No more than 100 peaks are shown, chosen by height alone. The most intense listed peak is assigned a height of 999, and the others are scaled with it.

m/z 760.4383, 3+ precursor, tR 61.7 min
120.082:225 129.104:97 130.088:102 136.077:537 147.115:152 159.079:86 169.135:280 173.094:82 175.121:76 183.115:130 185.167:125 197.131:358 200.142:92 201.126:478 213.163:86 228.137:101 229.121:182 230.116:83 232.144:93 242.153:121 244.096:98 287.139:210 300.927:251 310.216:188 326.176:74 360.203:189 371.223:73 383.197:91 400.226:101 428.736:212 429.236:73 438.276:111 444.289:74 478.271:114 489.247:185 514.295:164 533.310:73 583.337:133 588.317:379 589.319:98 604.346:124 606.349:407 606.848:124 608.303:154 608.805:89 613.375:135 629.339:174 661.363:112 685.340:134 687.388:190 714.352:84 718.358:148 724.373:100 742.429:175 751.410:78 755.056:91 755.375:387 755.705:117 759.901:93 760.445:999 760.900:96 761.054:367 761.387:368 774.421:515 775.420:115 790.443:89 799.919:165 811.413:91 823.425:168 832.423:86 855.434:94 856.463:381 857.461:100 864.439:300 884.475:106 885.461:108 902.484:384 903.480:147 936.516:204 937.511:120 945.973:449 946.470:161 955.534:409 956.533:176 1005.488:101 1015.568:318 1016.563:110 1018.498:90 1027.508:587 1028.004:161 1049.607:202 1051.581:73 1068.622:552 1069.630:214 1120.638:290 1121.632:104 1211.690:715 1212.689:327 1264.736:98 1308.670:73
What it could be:
1. K[Carbamidomethyl]ISNIQDVLPVLQSVVEQGR: possible, 40%
2. [Carbamidomethyl]-KISNIQDVLPVLQSVVEQGR: unlikely, 30%
The site of the modification is ambiguous.
Peak annotations under the best match: 1211.690 (y11); 1068.622 (b9); 774.421 (y7); 955.534 (b8); 606.349 (y11^2+); 902.484 (y8); 856.463 (b7); 588.317 (y5); 1212.689 (y11 isotope); 1015.568 (y9); 1069.630 (b9 isotope); 428.736 (b7^2+); 687.388 (y6); 360.203 (y3); 310.216 (int VLP); 489.247 (y4); 956.533 (b8 isotope); 903.480 (y8 isotope); 613.375 (b5); 583.337 (b10^2+); 606.848 (y11^2+ isotope); 775.420 (y7 isotope); 478.271 (b8^2+); 438.276 (int PVLQ); 1016.563 (y9 isotope); 885.461 (y8-NH3); 884.475 (y8-H2O); 857.461 (b7 isotope); 589.319 (y5 isotope); 1264.736 (b11); 232.144 (y2); 175.121 (y1); 1051.581 (b9-NH3); 429.236 (b7^2+ isotope); 371.223 (b6^2+)

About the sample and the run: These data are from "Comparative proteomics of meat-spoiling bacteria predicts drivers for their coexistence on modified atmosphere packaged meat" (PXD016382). Experimental condition: material: bacterial cells; medium: meat simulation medium; time: exponential growth phase. Proteolysis: trypsin. Spectra were recorded on Q Exactive HF-X using HCD fragmentation.